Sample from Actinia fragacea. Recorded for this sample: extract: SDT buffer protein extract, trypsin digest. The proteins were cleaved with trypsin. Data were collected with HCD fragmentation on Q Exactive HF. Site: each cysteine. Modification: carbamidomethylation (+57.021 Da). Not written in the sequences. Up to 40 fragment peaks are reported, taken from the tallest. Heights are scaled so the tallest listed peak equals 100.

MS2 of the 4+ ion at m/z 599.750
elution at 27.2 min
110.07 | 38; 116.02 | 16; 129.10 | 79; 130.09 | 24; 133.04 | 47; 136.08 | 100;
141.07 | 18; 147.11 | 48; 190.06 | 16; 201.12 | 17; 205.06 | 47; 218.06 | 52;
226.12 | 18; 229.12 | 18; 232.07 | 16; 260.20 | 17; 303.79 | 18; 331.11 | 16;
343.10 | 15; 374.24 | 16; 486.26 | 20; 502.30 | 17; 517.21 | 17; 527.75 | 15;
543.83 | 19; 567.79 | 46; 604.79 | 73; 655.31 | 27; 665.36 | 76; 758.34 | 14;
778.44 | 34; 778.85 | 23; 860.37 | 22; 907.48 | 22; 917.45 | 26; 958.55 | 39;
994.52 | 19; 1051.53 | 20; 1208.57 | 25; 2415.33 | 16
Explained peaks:
  147.11 y1
  917.45 y7
  527.75 y8^2
  1208.57 y10
  604.79 y10^2
  655.31 y11^2
  778.85 y13^2
  860.37 y14^2
  218.06 b2
  517.21 b5
  129.10 y1-18
  130.09 y1-17
  190.06 a2
  201.12 internal VE-28
  229.12 internal VE
  232.07 internal AC
  110.07 imm. H
  133.04 imm. C(cam)
  136.08 imm. Y
First choice: GCVEACYCSTPGHYLNNEHK 0.90
Elemental formula: C99H146N30O34S3
Intensity explained: 57%
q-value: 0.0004
Protein match: Mucin-5AC-like (LOC116293413, A0A6P8HLS4)
Protein positions: 1236-1255
Neutral mass: 2394.971 Da
Order not shown by the fragments: G1-C2, V3-A5, C8-S9, P11-G12, Y14-H19
Probable second peptide in the scan: M[Oxidation]GSEIYQNLK/2 at m/z 599.79, with b2 205.06, y2 260.20, y3 374.24, y4 502.30, y5 665.36, y6 778.44, y7 907.48, y8 994.52, y9 1051.53